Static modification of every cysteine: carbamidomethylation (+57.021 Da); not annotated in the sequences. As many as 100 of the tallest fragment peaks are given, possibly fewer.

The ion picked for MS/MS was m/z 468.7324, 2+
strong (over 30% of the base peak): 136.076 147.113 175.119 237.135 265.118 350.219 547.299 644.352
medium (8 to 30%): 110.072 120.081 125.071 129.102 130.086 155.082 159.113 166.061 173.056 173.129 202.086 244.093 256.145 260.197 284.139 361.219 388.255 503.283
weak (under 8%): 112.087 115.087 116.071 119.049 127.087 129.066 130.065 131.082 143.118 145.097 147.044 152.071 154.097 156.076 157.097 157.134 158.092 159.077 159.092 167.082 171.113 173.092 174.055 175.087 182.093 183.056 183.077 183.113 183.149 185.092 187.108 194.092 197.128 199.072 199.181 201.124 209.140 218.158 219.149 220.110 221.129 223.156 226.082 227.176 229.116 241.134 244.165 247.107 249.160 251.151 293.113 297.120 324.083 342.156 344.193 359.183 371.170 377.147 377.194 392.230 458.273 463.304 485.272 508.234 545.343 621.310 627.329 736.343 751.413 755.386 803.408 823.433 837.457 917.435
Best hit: YEPWSVR (80%)
Peak annotations: 112.087 = imm(R-NH3), 136.076 = imm(Y), 158.092 = y1-NH3, 159.092 = imm(W), 175.119 = y1, 265.118 = a2, 293.113 = b2, 344.193 = y3-NH3, 361.219 = y3, 371.170 = internal PWS, 547.299 = y4, 627.329 = y5-NH3, 644.352 = y5, 755.386 = y6-H2O

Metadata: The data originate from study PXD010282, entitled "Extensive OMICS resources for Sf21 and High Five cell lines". The study covers Spodoptera frugiperda and Trichoplusia ni. Experimental condition: strain: Sf21; material: cells; extract: tryptic peptides, high pH reversed-phase prefractionated; method: MaxQuant Andromeda peak list, HCD FTMS. The sample was digested using trypsin. The software merged each recognised isotope cluster into one peak at charge 1.